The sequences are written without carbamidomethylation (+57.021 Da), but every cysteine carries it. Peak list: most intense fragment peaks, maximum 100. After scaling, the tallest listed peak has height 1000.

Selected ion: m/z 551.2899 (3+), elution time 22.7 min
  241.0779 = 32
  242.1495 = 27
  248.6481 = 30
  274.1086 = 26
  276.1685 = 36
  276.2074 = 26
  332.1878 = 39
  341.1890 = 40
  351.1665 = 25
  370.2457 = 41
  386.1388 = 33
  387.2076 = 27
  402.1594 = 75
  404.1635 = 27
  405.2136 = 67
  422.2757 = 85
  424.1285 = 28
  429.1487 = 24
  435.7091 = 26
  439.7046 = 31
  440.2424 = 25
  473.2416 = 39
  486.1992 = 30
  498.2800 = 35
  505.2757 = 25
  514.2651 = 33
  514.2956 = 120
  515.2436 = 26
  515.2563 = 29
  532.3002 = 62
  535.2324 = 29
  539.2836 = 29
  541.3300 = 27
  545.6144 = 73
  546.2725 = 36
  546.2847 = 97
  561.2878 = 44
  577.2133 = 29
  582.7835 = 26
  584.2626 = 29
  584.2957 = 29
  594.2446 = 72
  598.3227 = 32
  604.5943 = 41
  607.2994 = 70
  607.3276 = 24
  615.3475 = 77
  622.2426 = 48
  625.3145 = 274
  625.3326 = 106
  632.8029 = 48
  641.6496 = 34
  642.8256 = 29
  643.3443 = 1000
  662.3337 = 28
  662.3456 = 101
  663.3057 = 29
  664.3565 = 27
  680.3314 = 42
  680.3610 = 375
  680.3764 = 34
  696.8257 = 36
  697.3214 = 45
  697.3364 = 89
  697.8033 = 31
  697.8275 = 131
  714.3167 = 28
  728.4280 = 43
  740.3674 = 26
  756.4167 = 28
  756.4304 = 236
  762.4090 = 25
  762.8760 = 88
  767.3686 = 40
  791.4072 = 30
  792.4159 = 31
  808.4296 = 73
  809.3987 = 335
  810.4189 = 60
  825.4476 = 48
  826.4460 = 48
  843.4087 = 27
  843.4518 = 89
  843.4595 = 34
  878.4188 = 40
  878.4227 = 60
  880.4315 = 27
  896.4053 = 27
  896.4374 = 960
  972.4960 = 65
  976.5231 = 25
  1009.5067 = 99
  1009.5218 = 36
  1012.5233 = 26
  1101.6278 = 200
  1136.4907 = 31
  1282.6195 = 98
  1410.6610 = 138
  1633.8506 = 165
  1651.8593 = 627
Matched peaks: 422.2757 (y3+ +FKK) | 276.1685 (y4++ +E) | 680.3610 (y5+ +E) | 809.3987 (y6+ +E) | 405.2136 (y6++) | 896.4374 (y7+ +S) | 1009.5218 (y8+ +I) | 1282.6195 (y11+ +SGE) | 1410.6610 (y12+ +Q) | 370.2457 (b3+ +KIQ) | 514.2956 (b5+ +SG) | 643.3443 (b6+ +E) | 756.4304 (b7+ +I) | 843.4595 (b8+ +S) | 972.4960 (b9+ +E) | 662.3456 (y5-H2O+) | 791.4072 (y6-H2O+) | 878.4227 (y7-H2O+) | 632.8029 (y11-H2O++) | 696.8257 (y12-H2O++) | 697.3214 (y12-NH3++) | 440.2424 (b4-NH3+) | 248.6481 (b5-H2O++) | 625.3326 (b6-H2O+) | 825.4476 (b8-H2O+) | 826.4460 (b8-NH3+) | 680.3314 (b12-H2O++) | 615.3475 (a6+) | 728.4280 (a7+) | 545.6144 (precursor-NH3+++) | 1651.8593 (precursor+) | 242.1495 (internal IQ) | 402.1594 (internal QSGE)
Best hit: KIQSGEISEEEFKK
Match probability: 99%
Formula: C72H118N18O26
Mass error: +0.8 ppm
Share of listed intensity explained: 62%
Backbone bonds with an ion: 9 of 13
Precursor neutral mass: 1650.848 Da
Order not shown by the fragments: K1-I2, S4-G5, F12-K14

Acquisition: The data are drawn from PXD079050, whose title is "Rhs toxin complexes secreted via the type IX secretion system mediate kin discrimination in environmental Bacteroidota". Material from Chryseobacterium nematophagum was analysed. Recorded for this sample: material: culture supernatant (secreted proteins); genotype: wild type; time: overnight culture; extract: TCA precipitation. Enzyme used for proteolysis: trypsin. Tandem mass spectra were obtained on timsTOF HT.